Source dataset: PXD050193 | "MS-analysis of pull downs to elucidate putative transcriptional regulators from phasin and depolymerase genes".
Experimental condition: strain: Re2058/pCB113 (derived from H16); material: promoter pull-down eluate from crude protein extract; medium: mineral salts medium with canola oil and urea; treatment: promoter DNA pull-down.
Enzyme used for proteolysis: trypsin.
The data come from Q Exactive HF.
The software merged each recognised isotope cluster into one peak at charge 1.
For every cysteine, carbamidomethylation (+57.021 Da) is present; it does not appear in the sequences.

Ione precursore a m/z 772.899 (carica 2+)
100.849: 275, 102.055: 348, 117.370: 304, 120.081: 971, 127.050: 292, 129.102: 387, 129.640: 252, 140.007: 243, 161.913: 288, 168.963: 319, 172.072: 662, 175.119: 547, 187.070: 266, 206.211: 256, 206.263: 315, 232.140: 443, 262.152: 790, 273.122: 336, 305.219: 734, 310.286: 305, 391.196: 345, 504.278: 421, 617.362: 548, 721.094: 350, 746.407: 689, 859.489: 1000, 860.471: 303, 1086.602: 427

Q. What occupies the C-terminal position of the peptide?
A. Arginine, symbol R.

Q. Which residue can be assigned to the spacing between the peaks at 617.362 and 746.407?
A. Gap: 129.045 | Match: glutamine (Q) with deamidation | Residue mass: 129.043

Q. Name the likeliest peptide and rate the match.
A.
1) GNTGENLLQ(deam)LLESR	0.99

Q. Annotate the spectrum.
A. 175.119 (y1); 262.152 (y2); 391.196 (y3); 504.278 (y4); 617.362 (y5); 746.407 (y6); 859.489 (y7); 172.072 (b2); 273.122 (b3); 187.070 (internal GE); 102.055 (E immonium)

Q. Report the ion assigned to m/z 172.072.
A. The peak at m/z 172.072 belongs to b2, i.e. the first 2 residues (GN), charge 1+.